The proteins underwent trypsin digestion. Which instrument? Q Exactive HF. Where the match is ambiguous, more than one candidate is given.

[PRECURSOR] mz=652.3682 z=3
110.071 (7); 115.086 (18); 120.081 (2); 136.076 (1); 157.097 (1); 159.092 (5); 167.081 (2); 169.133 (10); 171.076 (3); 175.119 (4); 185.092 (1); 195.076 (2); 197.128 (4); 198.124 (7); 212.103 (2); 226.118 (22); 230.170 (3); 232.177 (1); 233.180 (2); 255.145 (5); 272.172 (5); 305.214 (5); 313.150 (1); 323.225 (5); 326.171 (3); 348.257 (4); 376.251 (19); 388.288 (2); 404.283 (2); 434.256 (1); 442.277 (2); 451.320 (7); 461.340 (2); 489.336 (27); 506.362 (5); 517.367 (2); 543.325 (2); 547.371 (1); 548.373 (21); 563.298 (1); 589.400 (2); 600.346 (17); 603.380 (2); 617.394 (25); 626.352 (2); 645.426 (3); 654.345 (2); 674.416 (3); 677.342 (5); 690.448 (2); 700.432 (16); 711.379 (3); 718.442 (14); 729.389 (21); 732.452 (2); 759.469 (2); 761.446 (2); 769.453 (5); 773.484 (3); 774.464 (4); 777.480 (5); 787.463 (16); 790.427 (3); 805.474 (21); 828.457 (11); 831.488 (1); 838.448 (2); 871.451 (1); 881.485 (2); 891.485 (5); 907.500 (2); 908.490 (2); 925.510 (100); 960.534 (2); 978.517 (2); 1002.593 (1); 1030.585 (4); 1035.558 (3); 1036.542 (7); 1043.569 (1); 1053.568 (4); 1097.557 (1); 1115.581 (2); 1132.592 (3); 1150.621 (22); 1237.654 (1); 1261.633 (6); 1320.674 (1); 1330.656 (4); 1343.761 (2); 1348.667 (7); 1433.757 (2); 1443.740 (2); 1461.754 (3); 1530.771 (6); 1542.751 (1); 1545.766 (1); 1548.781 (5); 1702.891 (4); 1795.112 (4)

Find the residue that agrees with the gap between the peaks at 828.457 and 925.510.
The gap comes to 97.053. The residue that fits is proline (P), residue mass 97.053.

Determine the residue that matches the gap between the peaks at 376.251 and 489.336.
Observed difference: 113.085. Matching residue: leucine or isoleucine (L/I). Residue mass: 113.084.

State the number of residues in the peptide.
Its length is 16 residues.

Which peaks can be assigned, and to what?
175.12 is y1 +R; 272.17 is y2 +P; 442.28 is y4 +GL; 543.33 is y5 +T; 600.35 is y6 +G; 729.39 is y7 +E; 828.46 is y8 +V; 925.51 is y9 +P; 1053.57 is y10 +Q; 1150.62 is y11 +P; 1237.65 is y12 +S; 790.43 is y15++ +LQT; 376.25 is b1 +(+304.21)-A; 489.34 is b2 +L; 617.39 is b3 +Q; 718.44 is b4 +T; 805.47 is b5 +S; 1030.59 is b7 +PQ; 255.15 is y2-NH3; 711.38 is y7-H2O; 907.50 is y9-H2O; 908.49 is y9-NH3; 1035.56 is y10-H2O; 1036.54 is y10-NH3; 700.43 is b4-H2O; 787.46 is b5-H2O; 348.26 is a1; 461.34 is a2; 589.40 is a3; 690.45 is a4; 777.48 is a5; 1002.59 is a7; 157.10 is int SP-CO; 167.08 is int SP-H2O; 169.13 is int PV-CO; 185.09 is int SP; 197.13 is int PV; 198.12 is int PQ-CO; 226.12 is int PQ; 313.15 is int SPQ; 326.17 is int PVE; 305.21 is cleaved tag

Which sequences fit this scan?
(+304.21)-ALQTSPQPVEGTGLPR - confident

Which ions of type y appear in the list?
y1, y2, y4, y5, y6, y7, y8, y9, y10, y11, y12 and y15.

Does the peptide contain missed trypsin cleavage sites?
The peptide contains none.

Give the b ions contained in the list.
b1, b2, b3, b4, b5 and b7.